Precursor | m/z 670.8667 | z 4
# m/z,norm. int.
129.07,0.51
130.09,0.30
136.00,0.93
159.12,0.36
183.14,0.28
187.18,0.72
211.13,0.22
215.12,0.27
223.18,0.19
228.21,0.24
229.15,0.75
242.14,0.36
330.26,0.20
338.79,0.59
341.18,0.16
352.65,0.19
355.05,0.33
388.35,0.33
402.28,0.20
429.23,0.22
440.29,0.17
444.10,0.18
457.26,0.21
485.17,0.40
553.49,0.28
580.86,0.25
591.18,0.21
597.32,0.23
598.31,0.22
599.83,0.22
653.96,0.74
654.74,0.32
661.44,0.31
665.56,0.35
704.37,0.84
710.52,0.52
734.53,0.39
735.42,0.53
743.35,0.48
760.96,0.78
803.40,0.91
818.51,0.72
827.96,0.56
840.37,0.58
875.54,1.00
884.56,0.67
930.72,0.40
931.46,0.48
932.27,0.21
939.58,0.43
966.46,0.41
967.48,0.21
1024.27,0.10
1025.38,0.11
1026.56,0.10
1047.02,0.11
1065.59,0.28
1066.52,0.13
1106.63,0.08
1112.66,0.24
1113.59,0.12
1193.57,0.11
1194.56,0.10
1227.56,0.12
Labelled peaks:
- 129.07: y1-H2O+
- 136.00: immonium Y
- 223.18: a2+
- 352.65: b6++
- 402.28: b7++
- 580.86: b10++
- 591.18: b5+
- 597.32: y12++
- 653.96: y13++
- 704.37: b6+
- 710.52: y14++
- 760.96: y15++
- 803.40: b7+
- 818.51: y16++
- 875.54: y17++
- 931.46: b8+
- 932.27: b8+ M+1
- 939.58: y18++
- 966.46: y10+
- 967.48: y10+ M+1
- 1065.59: y11+
- 1066.52: y11+ M+1
- 1193.57: y12+
- 1194.56: y12+ M+1
Match: YSIRALVQNDTLLQVKGTGANGSFK - very high, 99%
Mods: none | Precursor error: +1.2 ppm | Share of listed intensity explained: 46% | Cleavages seen: 11 of 24 | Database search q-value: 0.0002 | Taxon: Mus musculus | Measured neutral mass: 2679.438 Da

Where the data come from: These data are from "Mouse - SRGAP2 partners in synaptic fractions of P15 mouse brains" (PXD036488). Organism: Mus musculus. The study identifies proteins that form complexes with SRGAP2 in developing synapses. Peptides were produced with trypsin as the protease. Run on Orbitrap Fusion, fragmented with HCD. MS2 resolution: low (0.5 m/z tolerance).